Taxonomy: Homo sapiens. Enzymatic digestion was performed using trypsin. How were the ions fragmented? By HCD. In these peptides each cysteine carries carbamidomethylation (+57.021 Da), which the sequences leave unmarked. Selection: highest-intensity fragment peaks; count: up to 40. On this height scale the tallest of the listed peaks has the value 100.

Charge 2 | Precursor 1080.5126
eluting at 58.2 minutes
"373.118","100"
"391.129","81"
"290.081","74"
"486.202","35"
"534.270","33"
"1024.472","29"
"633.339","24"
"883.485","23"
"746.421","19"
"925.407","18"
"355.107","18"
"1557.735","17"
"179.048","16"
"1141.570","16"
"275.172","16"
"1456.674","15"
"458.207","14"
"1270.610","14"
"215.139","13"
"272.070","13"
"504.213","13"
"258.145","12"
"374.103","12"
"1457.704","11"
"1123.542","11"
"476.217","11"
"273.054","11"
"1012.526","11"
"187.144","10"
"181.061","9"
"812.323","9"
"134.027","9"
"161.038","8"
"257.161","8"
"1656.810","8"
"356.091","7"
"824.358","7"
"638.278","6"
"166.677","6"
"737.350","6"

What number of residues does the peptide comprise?
Peptide length = 17 residues.

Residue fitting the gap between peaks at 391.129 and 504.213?
The distance between the peaks is 113.084, which fits the residue mass of leucine or isoleucine (L/I), 113.084.

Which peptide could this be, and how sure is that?
* CQ(+0.98)TIVTWEEEHLVCVQK (almost certain, 99%)

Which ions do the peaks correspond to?
275.172  y(2) +QK
534.270  y(4) +CV
633.339  y(5) +V
746.421  y(6) +L
883.485  y(7) +H
1012.526  y(8) +E
1141.570  y(9) +E
1270.610  y(10) +E
1557.735  y(12) +TW
1656.810  y(13) +V
290.081  b(2) +CQ(+0.98)
391.129  b(3) +T
504.213  b(4) +I
257.161  y(2)-H2O
258.145  y(2)-NH3
272.070  b(2)-H2O
273.054  b(2)-NH3
373.118  b(3)-H2O
374.103  b(3)-NH3
486.202  b(4)-H2O
476.217  a(4)
187.144  internal TI-CO
215.139  internal TI

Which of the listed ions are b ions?
b2, b3 and b4.

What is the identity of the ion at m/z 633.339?
m/z 633.339 corresponds to y(5), i.e. the last 5 residues (VCVQK), charge 1+.